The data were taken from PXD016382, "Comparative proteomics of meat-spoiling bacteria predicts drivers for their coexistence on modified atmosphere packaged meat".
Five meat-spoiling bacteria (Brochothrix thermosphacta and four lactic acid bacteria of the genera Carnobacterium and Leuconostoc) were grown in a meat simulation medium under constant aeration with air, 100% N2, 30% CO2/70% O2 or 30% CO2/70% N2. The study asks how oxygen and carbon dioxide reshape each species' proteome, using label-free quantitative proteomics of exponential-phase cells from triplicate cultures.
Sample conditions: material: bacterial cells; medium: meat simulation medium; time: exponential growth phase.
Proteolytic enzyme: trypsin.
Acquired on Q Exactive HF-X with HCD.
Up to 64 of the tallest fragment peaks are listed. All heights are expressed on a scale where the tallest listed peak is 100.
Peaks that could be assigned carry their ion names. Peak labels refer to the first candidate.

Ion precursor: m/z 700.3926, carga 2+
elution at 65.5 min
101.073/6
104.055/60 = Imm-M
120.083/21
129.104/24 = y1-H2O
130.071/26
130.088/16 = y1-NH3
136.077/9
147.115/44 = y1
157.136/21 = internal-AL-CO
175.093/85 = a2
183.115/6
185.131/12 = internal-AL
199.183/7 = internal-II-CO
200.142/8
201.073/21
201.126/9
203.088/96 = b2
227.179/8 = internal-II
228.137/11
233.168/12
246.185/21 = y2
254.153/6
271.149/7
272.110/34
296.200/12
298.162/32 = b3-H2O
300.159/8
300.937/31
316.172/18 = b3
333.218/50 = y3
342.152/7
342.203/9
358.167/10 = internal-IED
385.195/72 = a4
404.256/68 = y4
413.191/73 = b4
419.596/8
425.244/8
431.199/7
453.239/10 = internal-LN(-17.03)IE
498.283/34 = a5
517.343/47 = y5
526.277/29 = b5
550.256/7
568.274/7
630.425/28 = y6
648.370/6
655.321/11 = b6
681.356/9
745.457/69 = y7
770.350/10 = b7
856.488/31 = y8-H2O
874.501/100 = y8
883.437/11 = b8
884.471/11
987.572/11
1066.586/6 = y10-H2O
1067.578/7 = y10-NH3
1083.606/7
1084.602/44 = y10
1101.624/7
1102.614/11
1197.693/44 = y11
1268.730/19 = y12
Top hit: MALN(-17.03)IEDIIASVK [0.75]; other [0.25]
Observed mass: 1398.771 Da